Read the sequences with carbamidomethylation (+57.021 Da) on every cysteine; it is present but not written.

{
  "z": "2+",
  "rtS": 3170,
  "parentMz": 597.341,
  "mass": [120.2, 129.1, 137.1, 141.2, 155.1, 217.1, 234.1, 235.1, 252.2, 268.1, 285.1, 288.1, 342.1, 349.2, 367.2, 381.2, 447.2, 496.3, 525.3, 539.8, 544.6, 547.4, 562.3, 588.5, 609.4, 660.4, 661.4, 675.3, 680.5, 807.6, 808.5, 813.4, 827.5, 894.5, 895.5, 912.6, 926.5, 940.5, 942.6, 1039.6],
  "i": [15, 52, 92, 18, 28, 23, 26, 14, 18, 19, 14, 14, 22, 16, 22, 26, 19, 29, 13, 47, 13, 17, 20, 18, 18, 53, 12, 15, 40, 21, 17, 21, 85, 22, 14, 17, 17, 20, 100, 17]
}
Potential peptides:
1) DK[Label:13C(6)15N(2)]DFAIDIIK[Label:13C(6)15N(2)], 99%
PTMs: a heavy SILAC label on K2 and a heavy SILAC label on K10
Calculated monoisotopic mass: 1192.6674 Da
Explained intensity: 60%
Taxon: Homo sapiens
Precursor neutral mass: 1192.667 Da
Peak identities: 155.1 -> y1; 268.1 -> y2; 381.2 -> y3; 496.3 -> y4; 609.4 -> y5; 680.5 -> y6; 827.5 -> y7; 942.6 -> y8; 539.8 -> y9(2+); 252.2 -> b2; 367.2 -> b3; 813.4 -> b7; 926.5 -> b8; 1039.6 -> b9; 137.1 -> y1-H2O; 234.1 -> b2-H2O; 349.2 -> b3-H2O; 588.5 -> precursor-H2O(2+); 120.2 -> immonium F

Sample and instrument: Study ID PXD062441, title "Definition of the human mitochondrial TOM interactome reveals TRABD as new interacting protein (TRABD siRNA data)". Taxonomy: Homo sapiens. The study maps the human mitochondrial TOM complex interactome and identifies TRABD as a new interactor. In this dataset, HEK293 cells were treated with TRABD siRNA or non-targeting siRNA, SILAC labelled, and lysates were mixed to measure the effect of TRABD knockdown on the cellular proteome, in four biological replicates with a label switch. Conditions of this sample: strain: HEK293 Flp-In T-REx; material: whole cell lysate; medium: SILAC DMEM high glucose with 10% dialyzed FBS; time: 72 h after siRNA transfection; silac mix: TRABD siRNA versus non-targeting siRNA. For digestion, trypsin was used. Acquired on Orbitrap Ascend with HCD. MS2 resolution: low (0.5 m/z tolerance).